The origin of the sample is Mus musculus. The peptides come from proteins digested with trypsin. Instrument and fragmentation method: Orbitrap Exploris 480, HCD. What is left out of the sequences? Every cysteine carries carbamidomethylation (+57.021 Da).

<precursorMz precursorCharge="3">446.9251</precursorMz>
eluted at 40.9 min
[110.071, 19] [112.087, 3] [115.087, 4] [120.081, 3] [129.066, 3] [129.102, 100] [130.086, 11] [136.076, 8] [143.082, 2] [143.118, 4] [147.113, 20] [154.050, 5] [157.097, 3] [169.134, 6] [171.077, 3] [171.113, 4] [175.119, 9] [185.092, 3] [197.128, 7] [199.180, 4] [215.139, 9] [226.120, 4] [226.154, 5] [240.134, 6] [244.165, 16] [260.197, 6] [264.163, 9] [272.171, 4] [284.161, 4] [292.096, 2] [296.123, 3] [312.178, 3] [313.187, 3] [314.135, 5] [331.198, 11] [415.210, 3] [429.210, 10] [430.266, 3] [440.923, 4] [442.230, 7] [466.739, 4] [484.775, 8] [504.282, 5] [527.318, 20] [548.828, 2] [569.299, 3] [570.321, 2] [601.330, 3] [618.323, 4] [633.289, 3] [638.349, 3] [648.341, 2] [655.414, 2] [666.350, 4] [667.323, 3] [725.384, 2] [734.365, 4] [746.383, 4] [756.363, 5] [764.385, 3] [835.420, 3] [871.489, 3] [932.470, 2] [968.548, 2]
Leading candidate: EIKPSEKPVSPK, probability 0.99
Mods: none; Elemental formula: C60H103N15O19; Mass error: -1.5 ppm; Bond coverage: 8 of 11
Identified fragments: 129.10 [y_1-H2O], 527.32 [y_5], 147.11 [y_1], 244.17 [y_2], 331.20 [y_3], 130.09 [y_1-NH3], 215.14 [a_2], 264.16 [y_5^2], 484.78 [y_9^2], 442.23 [int. KPSE], 314.14 [int. PSE], 226.15 [y_2-H2O], 666.35 [b_6-H2O], 284.16 [int. PVS], 440.92 [parent-H2O^3], 157.10 [y_3-H2O^2], 430.27 [y_4], 871.49 [y_8], 296.12 [int. PSE-H2O], 313.19 [y_3-H2O], 638.35 [int. PSEKPV], 655.41 [y_6], 968.55 [y_9]
Further peaks fit a co-eluting peptide: SM[Oxidation]GLPTSDEQKK [z=3] - 292.10 [b_3], 734.37 [y_6], 835.42 [y_7], 932.47 [y_8]